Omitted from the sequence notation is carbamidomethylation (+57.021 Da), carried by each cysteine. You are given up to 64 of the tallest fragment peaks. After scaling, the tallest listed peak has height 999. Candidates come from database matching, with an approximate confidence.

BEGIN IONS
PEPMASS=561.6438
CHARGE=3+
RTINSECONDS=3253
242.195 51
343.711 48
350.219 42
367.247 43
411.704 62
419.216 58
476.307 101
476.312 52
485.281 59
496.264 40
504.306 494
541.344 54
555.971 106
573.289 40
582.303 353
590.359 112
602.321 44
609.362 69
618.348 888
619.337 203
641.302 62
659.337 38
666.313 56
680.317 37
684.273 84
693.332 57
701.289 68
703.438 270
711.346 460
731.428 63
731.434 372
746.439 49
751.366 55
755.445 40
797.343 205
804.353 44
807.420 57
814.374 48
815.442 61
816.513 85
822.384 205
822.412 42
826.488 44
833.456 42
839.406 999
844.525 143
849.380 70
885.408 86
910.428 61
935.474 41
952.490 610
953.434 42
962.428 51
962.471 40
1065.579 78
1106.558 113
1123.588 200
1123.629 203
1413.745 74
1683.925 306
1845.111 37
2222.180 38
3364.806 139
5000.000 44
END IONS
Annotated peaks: 839.406: y6, 618.348: b5, 952.490: y7, 504.306: b4, 711.346: y5, 582.303: y4, 703.438: a6, 822.384: y6-NH3, 844.525: b7, 555.971: precursor-NH3 3+, 1065.579: y8, 1413.745: y11, 731.428: b6, 693.332: y5-H2O, 476.312: a4, 242.195: a2, 367.247: b3, 350.219: b3-NH3, 935.474: y7-NH3
Best hit: RIPHNILQEFYPR
Confidence: very high, 99%
Runners-up: none in contention
Mods: none | Explained intensity: 57% | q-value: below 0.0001 | Measured neutral mass: 1681.910 Da | Order not fixed by the main ion series: R1-I2, F10-R13

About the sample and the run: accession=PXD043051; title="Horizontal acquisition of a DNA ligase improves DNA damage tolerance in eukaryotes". Sample: Adineta vaga. Sample details: material: whole animal soluble protein extract. Cleaved with trypsin. Mass spectrometer: timsTOF Pro.